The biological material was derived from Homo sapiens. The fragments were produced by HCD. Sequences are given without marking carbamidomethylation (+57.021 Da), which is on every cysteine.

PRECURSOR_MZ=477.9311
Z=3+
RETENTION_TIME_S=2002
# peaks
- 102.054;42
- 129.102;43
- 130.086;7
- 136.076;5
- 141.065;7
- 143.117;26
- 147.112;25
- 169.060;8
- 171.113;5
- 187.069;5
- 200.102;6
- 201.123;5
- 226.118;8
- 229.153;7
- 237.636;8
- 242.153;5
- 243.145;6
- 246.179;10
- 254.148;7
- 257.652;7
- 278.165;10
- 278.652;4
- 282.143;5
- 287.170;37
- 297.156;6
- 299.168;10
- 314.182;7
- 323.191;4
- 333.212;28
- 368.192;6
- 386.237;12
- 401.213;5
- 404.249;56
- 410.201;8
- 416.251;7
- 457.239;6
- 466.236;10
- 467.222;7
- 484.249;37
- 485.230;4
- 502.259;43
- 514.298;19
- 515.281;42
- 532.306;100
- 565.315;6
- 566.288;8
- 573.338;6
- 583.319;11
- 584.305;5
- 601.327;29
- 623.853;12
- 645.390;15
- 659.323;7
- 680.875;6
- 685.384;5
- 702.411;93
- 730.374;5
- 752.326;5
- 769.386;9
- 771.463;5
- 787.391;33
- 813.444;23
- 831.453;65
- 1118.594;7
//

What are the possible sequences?
ANKSTVEGIQASVK, 99%

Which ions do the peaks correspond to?
532.306 y5, 702.411 y7, 831.453 y8, 404.249 y4, 502.259 b5, 129.102 y1-18, 515.281 y5-17, 102.054 E immonium, 484.249 b5-18, 787.391 b8, 601.327 b6, 333.212 y3, 143.117 int(GI-28), 147.112 y1, 813.444 y8-18, 514.298 y5-18, 645.390 y6, 623.853 y12^2, 386.237 y4-18, 583.319 b6-18, 246.179 y2, 299.168 int(GIQ), 769.386 b8-18, 169.060 b2-17, 229.153 y2-17, 130.086 y1-17, 257.652 y5-18^2, 1118.594 y11, 314.182 b3, 416.251 int(KSTV), 680.875 y13^2, 200.102 int(QA), 243.145 int(NK), 297.156 b3-17, 584.305 b6-17, 171.113 int(GI), 730.374 b7, 201.123 int(TV), 187.069 int(EG), 685.384 y7-17, 401.213 b4, 485.230 b5-17

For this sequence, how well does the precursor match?
The deviation from the calculated m/z of 477.9316 is -1.0 ppm.